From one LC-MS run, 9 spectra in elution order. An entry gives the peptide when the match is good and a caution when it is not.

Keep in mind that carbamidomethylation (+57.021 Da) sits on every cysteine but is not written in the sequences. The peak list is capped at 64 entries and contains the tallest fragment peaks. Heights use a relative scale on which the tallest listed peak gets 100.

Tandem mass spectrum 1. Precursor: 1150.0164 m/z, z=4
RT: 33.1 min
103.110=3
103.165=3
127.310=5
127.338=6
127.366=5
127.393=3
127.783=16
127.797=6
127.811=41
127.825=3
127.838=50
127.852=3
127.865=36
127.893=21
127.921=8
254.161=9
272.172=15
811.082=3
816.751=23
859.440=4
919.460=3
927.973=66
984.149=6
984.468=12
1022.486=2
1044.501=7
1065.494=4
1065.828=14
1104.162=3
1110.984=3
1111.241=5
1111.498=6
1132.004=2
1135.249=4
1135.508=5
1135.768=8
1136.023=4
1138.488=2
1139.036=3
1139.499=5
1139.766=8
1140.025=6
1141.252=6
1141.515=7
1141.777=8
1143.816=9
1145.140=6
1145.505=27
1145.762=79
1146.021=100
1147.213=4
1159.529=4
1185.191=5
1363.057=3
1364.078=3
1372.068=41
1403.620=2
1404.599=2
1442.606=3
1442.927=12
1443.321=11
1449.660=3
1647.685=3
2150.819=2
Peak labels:
* 272.172 = y2 +PR
* 859.440 = y14++
* 927.973 = y15++ +H
* 816.751 = y20+++
* 984.149 = y24+++
* 1022.486 = y25+++ +D
* 1065.494 = y26+++ +E
* 1185.191 = y29+++ +DED
* 254.161 = b2 +RP
* 1044.501 = b9
* 1159.529 = b10 +D
* 1403.620 = b12 +ED
* 1647.685 = b14 +ED
* 1372.068 = b23++
* 919.460 = y15-NH3++
* 1141.515 = b10-H2O
* 1363.057 = b23-H2O++
* 1145.505 = p-H2O++++
* 1145.762 = p-NH3++++
* 1065.828 = y26+++ isotope
* 1146.021 = p-NH3++++ isotope
Leading candidate: RPSHGKHEDDEDEDEEEDQPRPDHP(+15.99)PQRPSRPEQQEPR (confidence 0.10); RPSHGKHEDDEDEDEEEDQPRPDHPPQRP(+15.99)SRPEQQEPR (confidence 0.10); RPSHGKHEDDEDEDEEEDQPRPDHPPQRPSRP(+15.99)EQQEPR (confidence 0.10); RPSHGKHEDDEDEDEEEDQPRPDHPP(+15.99)QRPSRPEQQEPR (confidence 0.10)
Too few site-determining ions to place the modification firmly.

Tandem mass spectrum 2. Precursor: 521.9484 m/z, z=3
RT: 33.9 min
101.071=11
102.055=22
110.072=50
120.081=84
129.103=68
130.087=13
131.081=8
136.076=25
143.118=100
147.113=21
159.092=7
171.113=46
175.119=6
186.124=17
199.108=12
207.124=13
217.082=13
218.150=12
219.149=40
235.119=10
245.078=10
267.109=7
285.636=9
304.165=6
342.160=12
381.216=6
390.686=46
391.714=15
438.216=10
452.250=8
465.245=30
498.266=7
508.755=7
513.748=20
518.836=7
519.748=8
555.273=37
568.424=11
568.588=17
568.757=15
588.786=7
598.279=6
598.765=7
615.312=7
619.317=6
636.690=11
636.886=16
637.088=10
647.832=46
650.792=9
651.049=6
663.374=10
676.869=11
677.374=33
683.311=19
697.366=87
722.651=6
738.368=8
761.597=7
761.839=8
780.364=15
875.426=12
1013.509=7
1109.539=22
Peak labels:
* 147.113 = y1 +K
* 218.150 = y2 +A
* 381.216 = y3 +Y
* 738.368 = y6 +EEV
* 875.426 = y7 +H
* 438.216 = y7++
* 1109.539 = y9 +PH
* 555.273 = y9++
* 619.317 = y10++ +K
* 647.832 = y11++ +G
* 697.366 = y12++ +V
* 465.245 = y12+++
* 498.266 = y13+++ +V
* 171.113 = b2 +AV
* 129.103 = y1-H2O
* 130.087 = y1-NH3
* 219.149 = b5-H2O++
* 143.118 = a2
* 186.124 = internal-GK
* 207.124 = internal-PH-CO
* 235.119 = internal-PH
* 267.109 = internal-HE
* 102.055 = E immonium
* 110.072 = H immonium
* 136.076 = Y immonium
Leading candidate: AVVGKPHHEEVYAK (confidence 0.99)

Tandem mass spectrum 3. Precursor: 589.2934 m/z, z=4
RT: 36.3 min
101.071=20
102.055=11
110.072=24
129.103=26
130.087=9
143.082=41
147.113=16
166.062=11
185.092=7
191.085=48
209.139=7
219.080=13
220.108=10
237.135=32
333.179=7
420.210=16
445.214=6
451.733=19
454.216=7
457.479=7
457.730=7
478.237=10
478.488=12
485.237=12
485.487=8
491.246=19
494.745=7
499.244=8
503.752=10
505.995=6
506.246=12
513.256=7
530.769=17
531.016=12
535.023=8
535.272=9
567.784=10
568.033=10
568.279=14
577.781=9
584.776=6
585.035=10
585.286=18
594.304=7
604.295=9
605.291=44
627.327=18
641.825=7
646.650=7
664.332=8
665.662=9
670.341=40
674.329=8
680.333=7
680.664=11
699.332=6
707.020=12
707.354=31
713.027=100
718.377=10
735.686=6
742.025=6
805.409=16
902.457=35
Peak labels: -
Leading candidate: no reliable match

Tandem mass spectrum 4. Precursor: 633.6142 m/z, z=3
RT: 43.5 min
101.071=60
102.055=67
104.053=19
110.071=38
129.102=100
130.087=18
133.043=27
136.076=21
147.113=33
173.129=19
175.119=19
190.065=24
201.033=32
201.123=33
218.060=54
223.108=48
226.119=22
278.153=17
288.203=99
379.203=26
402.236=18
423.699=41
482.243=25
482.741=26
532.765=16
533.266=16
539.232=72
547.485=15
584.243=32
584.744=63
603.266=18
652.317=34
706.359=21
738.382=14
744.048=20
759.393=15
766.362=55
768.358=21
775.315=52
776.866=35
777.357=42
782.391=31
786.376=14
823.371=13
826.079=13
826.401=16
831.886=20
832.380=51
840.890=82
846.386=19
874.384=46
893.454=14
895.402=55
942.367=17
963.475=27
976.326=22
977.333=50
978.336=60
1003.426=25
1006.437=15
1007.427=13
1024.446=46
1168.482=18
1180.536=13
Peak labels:
* 147.113 = y1 +K
* 278.153 = y2 +M
* 379.203 = y3 +T
* 539.232 = y4 +C
* 652.317 = y5 +I
* 766.362 = y6 +N
* 895.402 = y7 +E
* 1024.446 = y8 +E
* 1180.536 = y10 +GV
* 776.866 = y13++ +TRN(+0.98)
* 840.890 = y14++ +Q
* 218.060 = b2 +GC
* 603.266 = b5 +QTR
* 775.315 = b7 +N(+0.98)G
* 874.384 = b8 +V
* 1003.426 = b9 +E
* 129.102 = y1-H2O
* 130.087 = y1-NH3
* 1006.437 = y8-H2O
* 1007.427 = y8-NH3
* 831.886 = y14-H2O++
* 832.380 = y14-NH3++
* 190.065 = a2
* 846.386 = a8
* 101.071 = Q immonium
* 102.055 = E immonium
* 104.053 = M immonium
* 133.043 = C(cam) immonium
Leading candidate: GCQTRN(+0.98)GVEENICTMK picked at isotope +1 (confidence 0.90)

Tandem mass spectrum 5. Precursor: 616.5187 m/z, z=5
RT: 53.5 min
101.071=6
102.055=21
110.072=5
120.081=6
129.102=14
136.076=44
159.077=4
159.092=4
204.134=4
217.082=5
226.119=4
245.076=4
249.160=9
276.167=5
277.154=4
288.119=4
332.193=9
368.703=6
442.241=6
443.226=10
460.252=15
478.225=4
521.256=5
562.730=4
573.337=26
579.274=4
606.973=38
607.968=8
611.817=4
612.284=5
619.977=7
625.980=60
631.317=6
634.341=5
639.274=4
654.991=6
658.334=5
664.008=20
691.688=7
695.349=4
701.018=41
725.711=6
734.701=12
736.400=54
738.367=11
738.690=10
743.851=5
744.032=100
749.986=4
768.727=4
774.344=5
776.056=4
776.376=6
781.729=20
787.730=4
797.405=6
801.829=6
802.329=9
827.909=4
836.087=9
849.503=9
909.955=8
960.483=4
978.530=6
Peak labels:
* 204.134 = y2 +GK
* 332.193 = y3 +Q
* 460.252 = y4 +Q
* 573.337 = y5 +I
* 736.400 = y6 +Y
* 368.703 = y6++
* 978.530 = y8 +EI
* 909.955 = b15++
* 606.973 = b15+++
* 625.980 = b16+++ +G
* 658.334 = b17+++ +P
* 701.018 = b18+++ +Q
* 744.032 = b19+++ +E
* 781.729 = b20+++ +I
* 836.087 = b21+++ +Y
* 129.102 = y1-H2O
* 442.241 = y4-H2O
* 443.226 = y4-NH3
* 217.082 = internal-TN(+0.98)
* 226.119 = internal-PQ
* 249.160 = internal-IY-CO
* 277.154 = internal-IY
* 101.071 = Q immonium
* 102.055 = E immonium
* 136.076 = Y immonium
Leading candidate: CTLNRNALRRPSYTN(+0.98)GPQEIYIQQGK (confidence 0.65); CTLN(+0.98)RNALRRPSYTNGPQEIYIQQGK (confidence 0.10); CTLNRN(+0.98)ALRRPSYTNGPQEIYIQQGK (confidence 0.10)
Too few site-determining ions to place the modification firmly.

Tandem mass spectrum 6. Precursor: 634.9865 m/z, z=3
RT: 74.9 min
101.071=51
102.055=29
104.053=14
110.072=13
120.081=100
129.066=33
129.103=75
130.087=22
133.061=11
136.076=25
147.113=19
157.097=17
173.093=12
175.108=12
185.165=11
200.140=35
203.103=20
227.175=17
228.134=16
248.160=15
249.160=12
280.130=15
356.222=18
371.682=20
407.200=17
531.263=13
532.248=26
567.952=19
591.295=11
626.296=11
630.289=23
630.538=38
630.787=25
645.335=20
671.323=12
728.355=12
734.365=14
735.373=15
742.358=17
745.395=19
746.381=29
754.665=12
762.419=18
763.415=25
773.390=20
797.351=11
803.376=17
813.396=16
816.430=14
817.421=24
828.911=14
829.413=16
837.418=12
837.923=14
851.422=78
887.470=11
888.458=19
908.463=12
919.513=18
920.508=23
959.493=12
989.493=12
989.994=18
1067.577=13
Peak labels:
* 532.248 = y4
* 645.335 = y5 +L
* 746.381 = y6 +T
* 817.421 = y7 +A
* 888.458 = y8 +A
* 959.493 = y9 +A
* 203.103 = b2 +TT
* 175.108 = a2
* 101.071 = Q immonium
* 104.053 = M immonium
Leading candidate: TTPGGVAASMAAAATLNQN(+0.98)R (confidence 0.45); TTPGGVAASMAAAATLN(+0.98)QNR (confidence 0.30); TTPGGVAASMAAAATLNQ(+0.98)NR (confidence 0.15)
Too few site-determining ions to place the modification firmly.

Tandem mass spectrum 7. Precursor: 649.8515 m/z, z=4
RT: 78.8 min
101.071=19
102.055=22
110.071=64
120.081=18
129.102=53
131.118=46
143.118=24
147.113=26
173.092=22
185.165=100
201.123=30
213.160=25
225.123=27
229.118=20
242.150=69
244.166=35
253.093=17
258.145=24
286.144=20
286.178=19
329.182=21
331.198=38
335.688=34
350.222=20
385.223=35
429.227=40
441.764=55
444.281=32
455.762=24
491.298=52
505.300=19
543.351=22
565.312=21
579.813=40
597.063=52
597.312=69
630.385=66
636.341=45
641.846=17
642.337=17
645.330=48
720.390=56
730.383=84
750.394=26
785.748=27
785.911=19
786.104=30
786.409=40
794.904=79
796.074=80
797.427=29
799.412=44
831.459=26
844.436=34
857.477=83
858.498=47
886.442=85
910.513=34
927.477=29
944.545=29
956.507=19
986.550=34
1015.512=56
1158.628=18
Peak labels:
* 147.113 = y1 +K
* 244.166 = y2 +P
* 331.198 = y3 +S
* 444.281 = y4 +I
* 543.351 = y5 +V
* 630.385 = y6 +S
* 986.550 = y10
* 785.748 = y22+++
* 242.150 = b2 +LQ
* 329.182 = b3 +S
* 927.477 = b17++
* 129.102 = y1-H2O
* 225.123 = b2-NH3
* 101.071 = Q immonium
* 102.055 = E immonium
Leading candidate: LQSPDDER(+0.98)KQIVTVEGGLSVISPK (confidence 0.40); LQSPDDERKQ(+0.98)IVTVEGGLSVISPK (confidence 0.30); LQSPDDERKQIVTVEGGLSVISPK picked at isotope +1 (confidence 0.05)

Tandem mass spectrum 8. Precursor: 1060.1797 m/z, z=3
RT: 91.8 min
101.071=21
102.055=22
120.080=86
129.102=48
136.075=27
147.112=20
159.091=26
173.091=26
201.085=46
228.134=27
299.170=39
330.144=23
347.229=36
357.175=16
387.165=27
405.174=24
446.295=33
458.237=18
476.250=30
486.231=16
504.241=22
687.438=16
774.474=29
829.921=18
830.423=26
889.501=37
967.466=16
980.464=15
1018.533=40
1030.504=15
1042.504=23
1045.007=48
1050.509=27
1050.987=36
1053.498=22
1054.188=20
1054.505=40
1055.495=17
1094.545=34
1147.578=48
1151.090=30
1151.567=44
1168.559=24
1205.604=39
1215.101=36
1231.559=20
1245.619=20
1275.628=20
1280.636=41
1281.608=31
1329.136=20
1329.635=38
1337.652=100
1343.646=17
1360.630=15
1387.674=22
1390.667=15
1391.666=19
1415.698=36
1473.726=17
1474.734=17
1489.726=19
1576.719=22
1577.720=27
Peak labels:
* 147.112 = y1 +K
* 347.229 = y3 +TV
* 446.295 = y4 +V
* 687.438 = y7 +GAI
* 774.474 = y8 +S
* 889.501 = y9 +D
* 1018.533 = y10 +E
* 1147.578 = y11 +E
* 1390.667 = y13 +NE
* 1576.719 = y15 +GE
* 1045.007 = y19++
* 1094.545 = y20++ +V
* 1151.090 = y21++ +I
* 1215.101 = y22++ +Q
* 1280.636 = y23++ +M
* 1337.652 = y24++ +N
* 1415.698 = y26++ +GV
* 201.085 = b2 +EA
* 405.174 = b4 +FG
* 504.241 = b5 +V
* 1245.619 = b11
* 1473.726 = b13 +N(+0.98)L
* 829.921 = b15++ +QG
* 129.102 = y1-H2O
* 1329.136 = y24-NH3++
* 330.144 = b3-H2O
* 387.165 = b4-H2O
* 486.231 = b5-H2O
* 1343.646 = b12-NH3
* 102.055 = a1
* 173.091 = a2
* 476.250 = a5
* 1054.188 = p-NH3+++
* 299.170 = internal-LQG
* 357.175 = internal-N(+0.98)LQ
* 101.071 = Q immonium
* 120.080 = F immonium
* 830.423 = b15++ isotope
* 1329.635 = y24-NH3++ isotope
* 1391.666 = y13 isotope
* 1474.734 = b13 isotope
* 1577.720 = y15 isotope
Leading candidate: EAFGVNMQIVRN(+0.98)LQGENEEEDSGAIVTVK picked at isotope +1 (confidence 0.65); EAFGVN(+0.98)MQIVRN(+0.98)LQGENEEEDSGAIVTVK (confidence 0.20)
A deamidated peptide is hard to tell from a heavier isotope of the unmodified one.

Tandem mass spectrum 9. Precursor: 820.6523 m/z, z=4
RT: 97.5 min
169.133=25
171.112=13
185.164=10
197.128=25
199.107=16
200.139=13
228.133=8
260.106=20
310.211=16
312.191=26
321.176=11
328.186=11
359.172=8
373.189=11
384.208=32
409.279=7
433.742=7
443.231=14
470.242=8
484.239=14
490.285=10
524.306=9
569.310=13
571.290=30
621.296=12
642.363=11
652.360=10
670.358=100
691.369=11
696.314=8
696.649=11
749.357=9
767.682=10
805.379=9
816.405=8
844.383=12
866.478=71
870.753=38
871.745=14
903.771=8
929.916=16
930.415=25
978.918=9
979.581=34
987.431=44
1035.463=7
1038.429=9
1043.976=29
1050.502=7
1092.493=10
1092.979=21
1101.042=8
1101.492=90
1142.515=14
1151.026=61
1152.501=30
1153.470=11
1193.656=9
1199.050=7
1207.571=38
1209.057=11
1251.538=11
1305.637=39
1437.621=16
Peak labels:
* 321.176 = y3 +SSK
* 484.239 = y4 +Y
* 621.296 = y5 +H
* 749.357 = y6 +Q
* 1038.429 = y8 +CE
* 1251.538 = y10 +VN
* 1437.621 = y11 +W
* 844.383 = y13++ +HL
* 929.916 = y15++ +GN
* 987.431 = y16++ +N(+0.98)
* 1043.976 = y17++ +L
* 696.314 = y17+++
* 1101.492 = y18++ +D
* 1151.026 = y19++ +V
* 767.682 = y19+++
* 1207.571 = y20++ +L
* 805.379 = y20+++
* 870.753 = y22+++ +PV
* 903.771 = y23+++ +V
* 199.107 = b2 +TP
* 312.191 = b3 +L
* 443.231 = b4 +M
* 571.290 = b5 +Q
* 670.358 = b6 +V
* 866.478 = b8 +PV
* 1193.656 = b11 +LVD
* 978.918 = y16-NH3++
* 1035.463 = y17-NH3++
* 1092.979 = y18-NH3++
* 1142.515 = y19-NH3++
* 1199.050 = y20-NH3++
* 171.112 = a2
* 642.363 = a6
* 169.133 = internal-VP-CO
* 197.128 = internal-VP
* 200.139 = internal-QV-CO
* 228.133 = internal-QV
* 260.106 = internal-MQ
* 310.211 = internal-PVL
* 328.186 = internal-LVD
* 359.172 = internal-MQV
* 373.189 = internal-LMQ
* 409.279 = internal-VPVL
* 470.242 = internal-PLMQ
* 524.306 = internal-PVLVD
* 569.310 = internal-PLMQV
* 696.649 = y17+++ isotope
* 930.415 = y15++ isotope
Leading candidate: TPLMQVPVLVDLN(+0.98)GNHLWVNCEQHYSSK (confidence 0.90); TPLMQVPVLVDLNGN(+0.98)HLWVNCEQHYSSK (confidence 0.05)
Too few site-determining ions to place the modification firmly.

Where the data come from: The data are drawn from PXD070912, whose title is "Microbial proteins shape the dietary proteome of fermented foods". Recorded for this sample: material: tempeh; extract: SDS lysate, S-Trap tryptic peptides. Protease: trypsin. Recorded with HCD fragmentation (instrument: Orbitrap Exploris 480).